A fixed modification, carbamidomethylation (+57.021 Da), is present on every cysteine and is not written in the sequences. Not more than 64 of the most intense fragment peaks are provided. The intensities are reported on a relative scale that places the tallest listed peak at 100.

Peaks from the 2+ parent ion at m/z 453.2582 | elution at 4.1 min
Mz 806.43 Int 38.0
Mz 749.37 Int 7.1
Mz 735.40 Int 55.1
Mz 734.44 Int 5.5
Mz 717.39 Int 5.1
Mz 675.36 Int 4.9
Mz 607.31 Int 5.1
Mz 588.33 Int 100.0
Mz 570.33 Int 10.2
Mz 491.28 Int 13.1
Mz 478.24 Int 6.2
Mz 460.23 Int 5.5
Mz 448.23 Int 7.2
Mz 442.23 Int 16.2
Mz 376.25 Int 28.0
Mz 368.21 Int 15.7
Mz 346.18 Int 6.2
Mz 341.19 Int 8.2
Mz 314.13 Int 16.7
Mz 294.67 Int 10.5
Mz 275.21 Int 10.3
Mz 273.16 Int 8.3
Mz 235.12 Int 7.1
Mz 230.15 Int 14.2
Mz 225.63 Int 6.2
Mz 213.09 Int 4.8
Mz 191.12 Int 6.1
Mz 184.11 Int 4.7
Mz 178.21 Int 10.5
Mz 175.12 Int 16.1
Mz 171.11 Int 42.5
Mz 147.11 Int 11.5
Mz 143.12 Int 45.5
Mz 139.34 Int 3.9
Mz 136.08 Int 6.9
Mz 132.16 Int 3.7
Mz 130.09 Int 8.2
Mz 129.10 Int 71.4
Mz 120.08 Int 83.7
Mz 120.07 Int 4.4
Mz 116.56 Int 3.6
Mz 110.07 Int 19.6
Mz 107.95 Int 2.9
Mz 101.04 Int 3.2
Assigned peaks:
ion	m/z
F immonium	120.08
y1-H2O	129.10
y1-NH3	130.09
a2	143.12
y1	147.11
b2	171.11
internal PD	213.09
internal TK	230.15
y2	275.21
y5++	294.67
internal PDT	314.13
y6++	368.21
y3	376.25
internal PDTK	442.23
y4	491.28
y5-H2O	570.33
y5	588.33
y6-H2O	717.39
y6	735.40
y7	806.43
Proposed sequence: VAFPDTKK
Conf.: secure
Lower-ranked matches: none in contention
Modifications: none
Formula: C42H68N10O12
Calculated monoisotopic mass: 904.5018 Da
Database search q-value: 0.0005
Order not shown by the fragments: none

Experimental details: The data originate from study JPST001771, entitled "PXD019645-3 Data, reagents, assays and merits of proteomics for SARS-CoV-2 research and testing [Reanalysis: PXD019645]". Recorded for this sample: material: cells. Enzymatic digestion was performed using trypsin. Instrument used: Orbitrap Fusion Lumos.